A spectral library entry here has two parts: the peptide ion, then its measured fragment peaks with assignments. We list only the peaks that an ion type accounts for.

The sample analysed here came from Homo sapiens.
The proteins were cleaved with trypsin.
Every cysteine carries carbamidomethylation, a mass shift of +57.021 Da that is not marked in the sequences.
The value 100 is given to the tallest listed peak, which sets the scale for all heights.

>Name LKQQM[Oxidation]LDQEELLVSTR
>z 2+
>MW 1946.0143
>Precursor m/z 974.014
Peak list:
175.119 : 13 (y1)
242.187 : 21 (b2)
363.197 : 100 (y3)
370.245 : 22 (b3)
462.266 : 59 (y4)
575.350 : 42 (y5)
688.431 : 36 (y6)
817.474 : 22 (y7)
942.012 : 18 (precursor-64^2+)
942.515 : 40 (precursor-64^2+ isotope)
1074.582 : 48 (y9)
1189.609 : 46 (y10)
1302.694 : 50 (y11)
END
Conf.: 99%